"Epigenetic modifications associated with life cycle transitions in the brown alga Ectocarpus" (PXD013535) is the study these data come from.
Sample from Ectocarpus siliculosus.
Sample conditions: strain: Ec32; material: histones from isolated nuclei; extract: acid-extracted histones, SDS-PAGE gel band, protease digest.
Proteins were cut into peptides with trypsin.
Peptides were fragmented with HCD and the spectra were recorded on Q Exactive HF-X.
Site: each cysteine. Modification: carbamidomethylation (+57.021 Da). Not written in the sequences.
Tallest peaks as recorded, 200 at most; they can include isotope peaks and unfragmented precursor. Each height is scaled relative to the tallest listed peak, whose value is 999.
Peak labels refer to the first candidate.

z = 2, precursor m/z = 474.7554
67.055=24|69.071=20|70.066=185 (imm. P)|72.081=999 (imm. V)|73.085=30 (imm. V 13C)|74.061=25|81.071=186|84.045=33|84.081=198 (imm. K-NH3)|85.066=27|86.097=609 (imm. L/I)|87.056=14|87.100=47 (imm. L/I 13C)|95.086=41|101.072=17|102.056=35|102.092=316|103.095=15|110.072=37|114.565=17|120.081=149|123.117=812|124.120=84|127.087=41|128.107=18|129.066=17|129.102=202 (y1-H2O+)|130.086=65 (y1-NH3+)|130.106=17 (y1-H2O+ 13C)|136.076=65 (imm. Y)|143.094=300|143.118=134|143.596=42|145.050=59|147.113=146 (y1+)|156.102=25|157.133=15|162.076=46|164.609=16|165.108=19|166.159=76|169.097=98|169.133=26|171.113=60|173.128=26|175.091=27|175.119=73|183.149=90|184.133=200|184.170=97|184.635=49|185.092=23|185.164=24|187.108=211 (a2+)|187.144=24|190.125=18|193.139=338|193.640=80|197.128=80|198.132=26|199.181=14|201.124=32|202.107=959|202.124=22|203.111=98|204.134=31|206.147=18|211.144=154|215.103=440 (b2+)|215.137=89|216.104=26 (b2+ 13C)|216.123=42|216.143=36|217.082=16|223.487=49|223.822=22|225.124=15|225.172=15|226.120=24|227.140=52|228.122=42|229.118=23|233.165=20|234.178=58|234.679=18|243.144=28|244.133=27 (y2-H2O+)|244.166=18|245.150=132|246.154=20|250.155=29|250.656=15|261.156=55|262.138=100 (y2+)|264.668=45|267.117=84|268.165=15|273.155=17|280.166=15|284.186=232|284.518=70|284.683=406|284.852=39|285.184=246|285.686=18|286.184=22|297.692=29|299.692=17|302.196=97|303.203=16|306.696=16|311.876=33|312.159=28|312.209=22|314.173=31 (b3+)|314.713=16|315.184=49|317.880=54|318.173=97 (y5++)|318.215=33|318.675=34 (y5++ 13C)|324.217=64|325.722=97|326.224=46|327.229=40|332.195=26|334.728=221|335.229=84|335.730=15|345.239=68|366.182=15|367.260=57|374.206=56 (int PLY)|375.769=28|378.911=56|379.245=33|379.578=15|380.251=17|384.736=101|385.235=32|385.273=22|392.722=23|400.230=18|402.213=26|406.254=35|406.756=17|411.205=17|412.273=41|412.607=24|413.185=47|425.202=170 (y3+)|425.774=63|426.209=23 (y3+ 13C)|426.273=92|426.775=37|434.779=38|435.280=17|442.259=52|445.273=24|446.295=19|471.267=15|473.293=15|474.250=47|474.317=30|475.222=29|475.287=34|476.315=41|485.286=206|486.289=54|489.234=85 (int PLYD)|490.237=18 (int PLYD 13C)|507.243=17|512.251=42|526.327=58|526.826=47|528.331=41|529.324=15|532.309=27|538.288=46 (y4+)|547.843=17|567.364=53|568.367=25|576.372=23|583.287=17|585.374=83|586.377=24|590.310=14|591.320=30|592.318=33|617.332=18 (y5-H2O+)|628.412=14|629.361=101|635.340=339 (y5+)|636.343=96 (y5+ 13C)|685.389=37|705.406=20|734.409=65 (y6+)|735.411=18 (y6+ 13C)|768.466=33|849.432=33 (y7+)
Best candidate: VDVPLYDK 99%
Mods: none; Elemental formula: C44H69N9O14; Mass error: -0.2 ppm; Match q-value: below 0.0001; Measured neutral mass: 947.496 Da; Order taken from the database: none